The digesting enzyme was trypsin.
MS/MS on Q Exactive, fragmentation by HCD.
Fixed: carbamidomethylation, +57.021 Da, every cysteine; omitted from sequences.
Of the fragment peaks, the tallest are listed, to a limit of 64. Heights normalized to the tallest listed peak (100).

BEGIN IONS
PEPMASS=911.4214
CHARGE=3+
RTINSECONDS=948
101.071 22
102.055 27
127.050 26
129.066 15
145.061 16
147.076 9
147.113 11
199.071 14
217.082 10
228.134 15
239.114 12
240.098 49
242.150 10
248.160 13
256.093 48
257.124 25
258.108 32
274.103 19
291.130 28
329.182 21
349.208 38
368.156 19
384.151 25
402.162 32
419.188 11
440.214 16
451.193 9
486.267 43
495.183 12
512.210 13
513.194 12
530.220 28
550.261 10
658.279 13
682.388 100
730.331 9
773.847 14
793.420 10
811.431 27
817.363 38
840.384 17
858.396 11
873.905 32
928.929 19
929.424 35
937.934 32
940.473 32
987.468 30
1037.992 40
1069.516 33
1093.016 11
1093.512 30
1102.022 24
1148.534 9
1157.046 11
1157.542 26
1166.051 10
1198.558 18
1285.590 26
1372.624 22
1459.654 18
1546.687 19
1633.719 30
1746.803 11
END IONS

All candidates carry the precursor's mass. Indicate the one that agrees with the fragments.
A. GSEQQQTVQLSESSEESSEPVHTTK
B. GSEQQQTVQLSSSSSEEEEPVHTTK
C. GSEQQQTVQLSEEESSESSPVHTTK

Which one? B, GSEQQQTVQLSSSSSEEEEPVHTTK. Counting the matched b and y ions gives 23 for A, 30 for B and 22 for C.

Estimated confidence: 99%
Ion assignments:
101.071	imm Q
102.055	imm E
127.050	b(2)-H2O+
145.061	b(2)+
147.113	y(1)+
199.071	int. SE-H2O
217.082	int. SE
228.134	int. VQ
239.114	int. HT
240.098	int. EQ-H2O
242.150	int. QL
248.160	y(2)+
256.093	b(3)-H2O+
257.124	int. QQ
258.108	int. EQ
274.103	b(3)+
329.182	int. QTV
349.208	y(3)+
384.151	b(4)-H2O+
402.162	b(4)+
486.267	y(4)+
512.210	b(5)-H2O+
513.194	b(5)-NH3+
530.220	b(5)+
658.279	b(6)+
682.388	y(6)+
730.331	y(13)++
773.847	y(14)++
793.420	y(7)-H2O+
811.431	y(7)+
817.363	y(15)++
840.384	b(8)-H2O+
858.396	b(8)+
873.905	y(16)++
928.929	y(17)-H2O++
929.424	y(17)-NH3++
937.934	y(17)++
940.473	y(8)+
987.468	y(18)++
1037.992	y(19)++
1069.516	y(9)+
1093.016	y(20)-H2O++
1093.512	y(20)-NH3++
1102.022	y(20)++
1157.046	y(21)-H2O++
1157.542	y(21)-NH3++
1166.051	y(21)++
1198.558	y(10)+
1285.590	y(11)+
1372.624	y(12)+
1459.654	y(13)+
1546.687	y(14)+
1633.719	y(15)+
1746.803	y(16)+